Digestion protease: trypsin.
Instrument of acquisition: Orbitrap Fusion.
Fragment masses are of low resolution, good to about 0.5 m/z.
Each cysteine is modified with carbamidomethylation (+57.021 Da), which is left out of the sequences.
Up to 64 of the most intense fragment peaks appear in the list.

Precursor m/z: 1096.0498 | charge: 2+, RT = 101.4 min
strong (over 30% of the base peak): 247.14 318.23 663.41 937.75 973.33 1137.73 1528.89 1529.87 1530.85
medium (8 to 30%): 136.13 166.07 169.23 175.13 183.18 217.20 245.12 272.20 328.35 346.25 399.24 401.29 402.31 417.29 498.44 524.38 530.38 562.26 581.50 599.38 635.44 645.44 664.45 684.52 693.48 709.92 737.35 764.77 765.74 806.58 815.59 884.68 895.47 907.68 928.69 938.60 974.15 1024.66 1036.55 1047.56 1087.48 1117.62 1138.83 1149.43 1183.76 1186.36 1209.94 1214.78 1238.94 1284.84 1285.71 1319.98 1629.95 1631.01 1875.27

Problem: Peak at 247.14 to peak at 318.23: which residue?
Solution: Observed 71.09, residue mass 71.04, matched to alanine (A).

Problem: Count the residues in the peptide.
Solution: It contains 18 residues.

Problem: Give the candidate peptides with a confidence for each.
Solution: VM(+15.99)APFTPFFTETLYQNLR, 99%

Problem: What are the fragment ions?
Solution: {"136.13": "Y immonium", "175.13": "y1", "247.14": "b2", "318.23": "b3", "402.31": "y3", "530.38": "y4", "562.26": "b5", "635.44": "a6", "645.44": "b6-H2O", "663.41": "b6", "664.45": "b6 isotope", "693.48": "y5", "806.58": "y6", "815.59": "y13++", "907.68": "y7 or b8", "928.69": "y15-H2O++", "937.75": "y15++", "973.33": "y16++", "1036.55": "y8 or b9-H2O", "1087.48": "parent-H2O++", "1137.73": "y9", "1138.83": "y9 isotope", "1284.84": "y10 or b11", "1528.89": "y12", "1529.87": "y12 isotope", "1629.95": "y13"}

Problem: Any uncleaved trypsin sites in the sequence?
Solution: None present.

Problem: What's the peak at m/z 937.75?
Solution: m/z 937.75 represents y15++, namely the last 15 residues (PFTPFFTETLYQNLR), charge 2+.

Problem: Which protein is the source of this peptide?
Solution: Isoleucine--tRNA ligase, cytoplasmic (At4g10320, F4JLM5), residues 800 to 817 (not unique: other genes encoding it, 4).